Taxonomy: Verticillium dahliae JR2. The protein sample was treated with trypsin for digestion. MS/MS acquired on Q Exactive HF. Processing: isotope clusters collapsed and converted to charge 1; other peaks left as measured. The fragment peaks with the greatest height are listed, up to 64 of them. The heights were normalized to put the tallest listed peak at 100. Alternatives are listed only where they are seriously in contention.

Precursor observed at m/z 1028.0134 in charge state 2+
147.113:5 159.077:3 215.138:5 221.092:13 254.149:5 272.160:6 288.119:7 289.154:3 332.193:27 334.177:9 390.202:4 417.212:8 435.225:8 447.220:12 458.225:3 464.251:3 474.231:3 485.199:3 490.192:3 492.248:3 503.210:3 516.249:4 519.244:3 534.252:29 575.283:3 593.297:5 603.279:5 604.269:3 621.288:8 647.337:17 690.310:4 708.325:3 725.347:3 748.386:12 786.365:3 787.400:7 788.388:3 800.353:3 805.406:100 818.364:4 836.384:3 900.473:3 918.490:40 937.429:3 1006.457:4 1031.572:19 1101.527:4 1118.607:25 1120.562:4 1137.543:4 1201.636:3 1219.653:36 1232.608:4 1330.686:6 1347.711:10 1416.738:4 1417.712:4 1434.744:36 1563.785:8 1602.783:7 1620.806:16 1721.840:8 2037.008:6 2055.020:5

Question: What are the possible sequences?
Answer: YGLTGESQTSLIGTLSDGQK
Probability: 99%
Other contenders: none

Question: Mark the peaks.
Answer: 147.113 [y1] | 159.077 [internal TG] | 215.138 [internal LT] | 221.092 [b2] | 254.149 [internal GLT-H2O] | 272.160 [internal GLT] | 288.119 [internal TGE] | 332.193 [y3] | 334.177 [b3] | 417.212 [b4-H2O] | 435.225 [b4] | 447.220 [y4] | 464.251 [a5] | 474.231 [b5-H2O] | 492.248 [b5] | 534.252 [y5] | 593.297 [a6] | 603.279 [b6-H2O] | 621.288 [b6] | 647.337 [y6] | 690.310 [b7-H2O] | 708.325 [b7] | 748.386 [y7] | 787.400 [y8-H2O] | 805.406 [y8] | 818.364 [b8-H2O] | 836.384 [b8] | 900.473 [y9-H2O] | 918.490 [y9] | 937.429 [b9] | 1006.457 [b10-H2O] | 1031.572 [y10] | 1118.607 [y11] | 1137.543 [b11] | 1201.636 [y12-H2O] | 1219.653 [y12] | 1232.608 [b12-H2O] | 1330.686 [y13-NH3] | 1347.711 [y13] | 1416.738 [y14-H2O] | 1417.712 [y14-NH3] | 1434.744 [y14] | 1563.785 [y15] | 1620.806 [y16] | 2055.020 [prec]